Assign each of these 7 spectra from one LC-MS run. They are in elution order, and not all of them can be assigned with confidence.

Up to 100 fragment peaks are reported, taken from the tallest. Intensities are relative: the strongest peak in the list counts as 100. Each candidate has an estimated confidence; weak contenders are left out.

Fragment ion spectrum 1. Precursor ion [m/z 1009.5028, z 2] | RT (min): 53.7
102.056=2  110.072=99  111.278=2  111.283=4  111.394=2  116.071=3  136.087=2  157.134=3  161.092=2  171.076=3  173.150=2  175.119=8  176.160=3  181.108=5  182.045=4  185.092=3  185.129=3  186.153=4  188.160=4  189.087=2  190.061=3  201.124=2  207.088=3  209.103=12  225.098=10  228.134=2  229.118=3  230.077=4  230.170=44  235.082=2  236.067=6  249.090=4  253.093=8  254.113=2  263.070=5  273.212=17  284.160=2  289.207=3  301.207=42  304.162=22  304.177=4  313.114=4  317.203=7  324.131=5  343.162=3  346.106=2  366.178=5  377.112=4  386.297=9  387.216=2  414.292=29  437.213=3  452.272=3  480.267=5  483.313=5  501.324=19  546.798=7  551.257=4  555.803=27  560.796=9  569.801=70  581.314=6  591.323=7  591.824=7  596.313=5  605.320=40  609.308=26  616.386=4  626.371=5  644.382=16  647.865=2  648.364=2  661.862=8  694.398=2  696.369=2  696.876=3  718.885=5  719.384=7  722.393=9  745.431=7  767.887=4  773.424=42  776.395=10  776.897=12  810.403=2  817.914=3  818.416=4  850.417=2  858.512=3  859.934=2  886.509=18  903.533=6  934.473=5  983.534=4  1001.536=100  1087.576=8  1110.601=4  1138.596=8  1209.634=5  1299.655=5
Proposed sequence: [+229.1629]-AISE[+14.0157]ELDHALNDM[+15.9949]TSI
Certainty: probable
Modified residues: a TMT 6/10/11-plex tag on the N-terminus, methylation on E4 and oxidation on M13; Calculated mass: 2016.9877 Da; Intensity explained: 75%; Bonds covered: 12 of 15; Observed mass: 2016.991 Da
Peak identities: 102.06 [imm E], 110.07 [imm H], 157.13 [int. AL-CO], 161.09 [int. TS-CO], 171.08 [int. TS-H2O], 181.11 [int. HA-CO], 185.13 [int. AL], 189.09 [int. TS], 201.12 [y2-H2O], 209.10 [int. HA], 225.10 [int. DH-CO], 228.13 [int. LN], 229.12 [int. LD], 230.08 [int. ND], 230.17 [tag ion], 249.09 [int. M[+15.9949]T], 253.09 [int. DH], 263.07 [int. DM[+15.9949]], 273.21 [a1], 301.21 [b1], 324.13 [int. DHA], 343.16 [int. LND], 366.18 [int. LDH], 377.11 [int. NDM[+15.9949]], 386.30 [a2], 414.29 [b2], 437.21 [int. LDHA], 483.31 [b3-H2O], 501.32 [b3], 560.80 [b8-H2O++], 569.80 [b8++], 596.31 [b9-H2O++], 605.32 [b9++], 616.39 [a4], 626.37 [b4-H2O], 644.38 [b4], 661.86 [b10++], 718.89 [b11++], 719.38 [b11++ iso1], 745.43 [a5], 767.89 [b12-NH3++], 773.42 [b5], 776.40 [b12++], 776.90 [b12++ iso1], 858.51 [a6], 886.51 [b6], 983.53 [b7-H2O], 1001.54 [b7], 1110.60 [a8], 1138.60 [b8], 1209.63 [b9]

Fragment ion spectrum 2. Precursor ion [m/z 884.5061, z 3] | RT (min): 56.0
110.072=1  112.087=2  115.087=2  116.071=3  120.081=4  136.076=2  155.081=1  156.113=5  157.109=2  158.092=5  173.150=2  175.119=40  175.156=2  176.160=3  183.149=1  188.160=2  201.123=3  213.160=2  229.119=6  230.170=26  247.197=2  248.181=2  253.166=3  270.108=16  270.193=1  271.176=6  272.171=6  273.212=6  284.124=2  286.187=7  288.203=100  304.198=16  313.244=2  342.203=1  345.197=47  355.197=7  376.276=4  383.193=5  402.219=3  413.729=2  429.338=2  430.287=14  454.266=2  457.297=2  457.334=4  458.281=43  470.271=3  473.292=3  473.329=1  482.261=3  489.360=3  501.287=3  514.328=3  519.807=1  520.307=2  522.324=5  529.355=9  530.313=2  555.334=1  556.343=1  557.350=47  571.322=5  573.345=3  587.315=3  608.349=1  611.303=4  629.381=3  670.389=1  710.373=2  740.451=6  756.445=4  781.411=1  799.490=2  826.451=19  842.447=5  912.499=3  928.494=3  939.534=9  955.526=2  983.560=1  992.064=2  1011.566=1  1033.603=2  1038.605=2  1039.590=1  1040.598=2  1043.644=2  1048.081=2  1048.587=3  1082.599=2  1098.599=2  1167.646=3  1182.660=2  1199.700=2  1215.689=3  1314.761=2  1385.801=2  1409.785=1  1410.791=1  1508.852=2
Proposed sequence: [+229.1629]-DIVPGDIVEVAVGDK[+229.1629]VP[+15.9949]ADIR
Certainty: uncertain
Other possibilities: [+229.1629]-DIVPGDIVEVAVGDK[+229.1629]VP[+15.9949]ADLR (outside chance)
The I/L forms fit the peaks equally well.
Observed mass: 2650.496 Da
Peak identities (top candidate): 112.09 [imm R-NH3], 155.08 [int. PG], 157.11 [y1-H2O], 158.09 [y1-NH3], 175.12 [y1], 201.12 [int. DI-CO], 213.16 [int. IV], 229.12 [int. DI], 230.17 [tag ion], 270.11 [int. PGD], 270.19 [y2-H2O], 271.18 [y2-NH3], 288.20 [y2], 342.20 [int. IVE], 345.20 [b1], 383.19 [int. PGDI], 429.34 [int. K[+229.1629]V-CO], 430.29 [a2], 457.33 [int. K[+229.1629]V], 458.28 [b2], 473.29 [int. DK[+229.1629]], 482.26 [int. PGDIV], 522.32 [y7++], 529.36 [a3], 530.31 [int. GDK[+229.1629]], 557.35 [b3], 571.32 [y8-NH3++], 587.32 [y5], 608.35 [y9++], 611.30 [int. PGDIVE], 629.38 [int. VGDK[+229.1629]], 826.45 [b6], 939.53 [b7], 983.56 [b15++], 1038.61 [b8], 1043.64 [y7], 1048.08 [y18++], 1048.59 [y18++ iso1], 1167.65 [b9], 1182.66 [b19++], 1215.69 [y9], 1314.76 [y10], 1385.80 [y11]

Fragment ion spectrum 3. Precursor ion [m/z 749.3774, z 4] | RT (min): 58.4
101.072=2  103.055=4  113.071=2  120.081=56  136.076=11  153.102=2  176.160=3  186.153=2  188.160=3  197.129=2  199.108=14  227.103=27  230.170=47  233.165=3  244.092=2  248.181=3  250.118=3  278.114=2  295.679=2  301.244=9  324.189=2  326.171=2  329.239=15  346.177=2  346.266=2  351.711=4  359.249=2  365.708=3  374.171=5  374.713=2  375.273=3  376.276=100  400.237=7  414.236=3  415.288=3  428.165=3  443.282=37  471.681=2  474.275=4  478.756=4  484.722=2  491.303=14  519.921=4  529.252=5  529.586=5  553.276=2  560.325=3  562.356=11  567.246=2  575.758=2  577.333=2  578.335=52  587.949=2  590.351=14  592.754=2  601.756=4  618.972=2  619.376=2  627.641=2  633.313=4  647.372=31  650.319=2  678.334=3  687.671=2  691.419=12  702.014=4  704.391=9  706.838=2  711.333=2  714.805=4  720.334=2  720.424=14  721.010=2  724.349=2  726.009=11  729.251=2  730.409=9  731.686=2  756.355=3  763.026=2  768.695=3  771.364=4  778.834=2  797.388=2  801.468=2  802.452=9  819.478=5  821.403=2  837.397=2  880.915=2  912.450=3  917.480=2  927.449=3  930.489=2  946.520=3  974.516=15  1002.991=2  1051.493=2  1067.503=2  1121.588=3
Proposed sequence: [+229.1629]-VNFGTPEFLSPEVVNYDQISDK[+229.1629] plus a calcium ion in place of two protons (+37.947 Da), site not determined
Certainty: probable
Observed mass: 2993.480 Da
Peak identities: 101.07 [imm Q], 120.08 [imm F], 136.08 [imm Y], 199.11 [int. TP], 227.10 [int. PE], 230.17 [tag ion], 250.12 [int. NY-CO], 278.11 [int. NY], 301.24 [a1], 326.17 [int. PEV], 329.24 [b1], 359.25 [y1-NH3], 374.17 [int. PEF], 376.28 [y1], 415.29 [a2], 443.28 [b2], 474.28 [y2-NH3], 491.30 [y2], 560.33 [y3-H2O], 562.36 [a3], 578.34 [y3], 590.35 [b3], 619.38 [a4], 647.37 [b4], 691.42 [y4], 724.35 [y10++], 730.41 [b5-H2O], 801.47 [y5-H2O], 802.45 [y5-NH3], 819.48 [y5], 837.40 [y12++], 880.92 [y13++], 946.52 [a7], 974.52 [b7], 1121.59 [b8]

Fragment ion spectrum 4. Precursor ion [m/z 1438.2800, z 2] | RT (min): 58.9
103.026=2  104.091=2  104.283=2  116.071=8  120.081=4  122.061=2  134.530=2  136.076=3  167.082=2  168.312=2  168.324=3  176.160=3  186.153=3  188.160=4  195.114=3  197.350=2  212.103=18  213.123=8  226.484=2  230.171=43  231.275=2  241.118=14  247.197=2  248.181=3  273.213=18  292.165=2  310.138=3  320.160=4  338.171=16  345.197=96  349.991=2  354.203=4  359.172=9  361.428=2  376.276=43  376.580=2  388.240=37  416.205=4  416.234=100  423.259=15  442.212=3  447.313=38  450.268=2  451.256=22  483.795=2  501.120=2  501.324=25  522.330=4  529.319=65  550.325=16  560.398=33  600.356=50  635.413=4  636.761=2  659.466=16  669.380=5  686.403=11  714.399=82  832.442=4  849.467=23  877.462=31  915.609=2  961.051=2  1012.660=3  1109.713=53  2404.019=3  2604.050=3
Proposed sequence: [+229.1629]-DALANYPNFTSVEDPPE[+14.0157]IVLAK[+229.1629]
Certainty: probable
Modified residues: a TMT 6/10/11-plex tag on the N-terminus, methylation on E17 and a TMT 6/10/11-plex tag on K22; Calculated mass: 2874.5421 Da; Intensity explained: 87%; Bonds covered: 13 of 21; Observed mass: 2874.545 Da
Peak identities: 120.08 [imm F], 136.08 [imm Y], 195.11 [int. PP], 212.10 [int. PN], 213.12 [int. PE[+14.0157]-CO], 230.17 [tag ion], 241.12 [int. PE[+14.0157]], 310.14 [int. DPP], 320.16 [int. PPE[+14.0157]-H2O], 338.17 [int. PPE[+14.0157]], 345.20 [b1], 354.20 [int. PE[+14.0157]I], 359.17 [int. PNF], 376.28 [y1], 388.24 [a2], 416.23 [b2], 447.31 [y2], 451.26 [int. PPE[+14.0157]I], 501.32 [a3], 529.32 [b3], 550.33 [int. PPE[+14.0157]IV], 560.40 [y3], 600.36 [b4], 659.47 [y4], 686.40 [a5], 714.40 [b5], 849.47 [a6], 877.46 [b6], 915.61 [y6], 1012.66 [y7], 1109.71 [y8]

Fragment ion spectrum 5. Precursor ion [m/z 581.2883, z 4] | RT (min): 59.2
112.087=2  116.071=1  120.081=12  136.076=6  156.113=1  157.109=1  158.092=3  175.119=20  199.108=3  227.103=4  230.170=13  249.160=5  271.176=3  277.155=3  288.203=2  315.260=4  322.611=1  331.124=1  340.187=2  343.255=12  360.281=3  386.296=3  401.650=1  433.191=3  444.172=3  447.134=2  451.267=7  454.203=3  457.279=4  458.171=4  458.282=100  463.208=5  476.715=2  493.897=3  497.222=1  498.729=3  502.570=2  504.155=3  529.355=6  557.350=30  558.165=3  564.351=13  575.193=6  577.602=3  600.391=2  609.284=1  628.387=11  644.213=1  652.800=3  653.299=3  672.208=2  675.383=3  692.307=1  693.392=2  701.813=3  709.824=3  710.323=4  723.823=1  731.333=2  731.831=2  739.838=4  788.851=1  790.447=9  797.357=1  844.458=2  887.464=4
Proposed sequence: unassigned
Observed mass: 2321.124 Da

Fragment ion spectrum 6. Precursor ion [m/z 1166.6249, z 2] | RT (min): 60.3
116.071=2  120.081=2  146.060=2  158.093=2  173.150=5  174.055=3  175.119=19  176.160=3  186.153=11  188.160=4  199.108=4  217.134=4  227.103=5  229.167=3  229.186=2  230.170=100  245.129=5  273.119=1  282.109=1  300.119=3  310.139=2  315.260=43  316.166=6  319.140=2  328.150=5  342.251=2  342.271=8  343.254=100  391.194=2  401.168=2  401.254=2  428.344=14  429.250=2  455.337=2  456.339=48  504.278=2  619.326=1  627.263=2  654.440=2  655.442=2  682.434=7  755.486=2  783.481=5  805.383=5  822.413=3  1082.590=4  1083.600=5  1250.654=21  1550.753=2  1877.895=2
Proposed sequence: [+229.1629]-LLPETPSDPFAIW[+3.9949]QITDR
Certainty: probable
Modified residues: a TMT 6/10/11-plex tag on the N-terminus and oxidation to kynurenine on W13; Calculated mass: 2331.2314 Da; Intensity explained: 89%; Bonds covered: 9 of 17; Observed mass: 2331.235 Da
Peak identities: 120.08 [imm F], 158.09 [y1-NH3], 175.12 [y1], 199.11 [int. TP], 217.13 [int. PF-CO], 227.10 [int. PE], 230.17 [tag ion], 245.13 [int. PF], 273.12 [y2-NH3], 282.11 [int. PSD-H2O], 300.12 [int. PSD], 310.14 [int. PET-H2O], 315.26 [a1], 316.17 [int. PFA], 319.14 [int. W[+3.9949]Q], 328.15 [int. PET], 343.25 [b1], 391.19 [y3], 401.17 [int. TPSD], 428.34 [a2], 429.25 [int. PFAI], 456.34 [b2], 504.28 [y4], 619.33 [int. PFAIW[+3.9949]], 627.26 [int. PETPSD], 654.44 [a4], 682.43 [b4], 755.49 [a5], 783.48 [b5], 805.38 [y6-NH3], 822.41 [y6], 1082.59 [b8], 1083.60 [b8 iso1], 1250.65 [y10]

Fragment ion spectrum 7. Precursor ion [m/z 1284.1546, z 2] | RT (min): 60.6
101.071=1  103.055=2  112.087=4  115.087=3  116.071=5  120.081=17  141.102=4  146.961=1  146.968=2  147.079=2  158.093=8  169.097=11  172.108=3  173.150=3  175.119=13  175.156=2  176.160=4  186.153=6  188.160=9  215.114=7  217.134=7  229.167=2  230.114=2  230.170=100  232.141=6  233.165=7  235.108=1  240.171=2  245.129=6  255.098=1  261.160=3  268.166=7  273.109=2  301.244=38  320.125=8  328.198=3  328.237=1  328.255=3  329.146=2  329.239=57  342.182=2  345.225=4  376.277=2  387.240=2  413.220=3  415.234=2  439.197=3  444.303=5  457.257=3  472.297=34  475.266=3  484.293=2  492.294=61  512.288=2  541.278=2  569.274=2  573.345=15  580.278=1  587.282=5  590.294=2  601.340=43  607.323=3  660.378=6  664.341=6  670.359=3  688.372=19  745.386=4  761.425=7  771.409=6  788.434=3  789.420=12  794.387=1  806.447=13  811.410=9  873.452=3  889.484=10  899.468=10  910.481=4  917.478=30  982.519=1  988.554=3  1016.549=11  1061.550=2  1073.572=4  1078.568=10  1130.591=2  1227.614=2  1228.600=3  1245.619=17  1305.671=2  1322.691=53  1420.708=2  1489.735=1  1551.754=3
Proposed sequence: [+229.1629]-VE[+14.0157]ESTQVGGDPFPAVFGDFLGR
Certainty: probable
Modified residues: a TMT 6/10/11-plex tag on the N-terminus and methylation on E2; Calculated mass: 2566.2907 Da; Intensity explained: 89%; Bonds covered: 19 of 21; Observed mass: 2566.295 Da
Peak identities: 101.07 [imm Q], 112.09 [imm R-NH3], 120.08 [imm F], 141.10 [int. PA-CO], 158.09 [y1-NH3], 169.10 [int. PA], 175.12 [y1], 215.11 [y2-NH3], 217.13 [int. PF-CO], 230.11 [int. TQ], 230.17 [tag ion], 232.14 [y2], 233.17 [int. FL-CO], 245.13 [int. PF], 255.10 [int. E[+14.0157]E-H2O], 261.16 [int. FL], 268.17 [int. PAV], 273.11 [int. E[+14.0157]E], 301.24 [a1], 320.13 [int. FGD], 328.20 [y3-NH3], 329.15 [int. VGGD], 329.24 [b1], 342.18 [int. PFP], 345.23 [y3], 413.22 [int. PFPA], 415.23 [int. FPAV], 444.30 [a2], 472.30 [b2], 475.27 [y4-NH3], 492.29 [y4], 512.29 [int. PFPAV], 573.35 [a3], 587.28 [int. PAVFGD], 590.29 [y5-NH3], 601.34 [b3], 607.32 [y5], 660.38 [a4], 664.34 [y6], 670.36 [b4-H2O], 688.37 [b4], 761.43 [a5], 771.41 [b5-H2O], 789.42 [b5], 794.39 [y7-NH3], 811.41 [y7], 889.48 [a6], 899.47 [b6-H2O], 910.48 [y8], 917.48 [b6], 988.55 [a7], 1016.55 [b7], 1061.55 [y10-NH3], 1073.57 [b8], 1078.57 [y10], 1130.59 [b9], 1227.61 [b10-H2O], 1228.60 [b10-NH3], 1245.62 [b10], 1305.67 [y12-NH3], 1322.69 [y12], 1489.74 [b12], 1551.75 [y15]

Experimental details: Sample: Mus musculus. Sample conditions: strain: C57BL/6 background; material: tibialis anterior muscle; health: mixed: healthy and Duchenne muscular dystrophy models; multiplexed genotypes: wild type, mdx, mdx52 (3 mice each); fraction: IEF fraction 14. The digesting enzyme was trypsin. The measurements used Q Exactive as the mass spectrometer and HCD for fragmentation.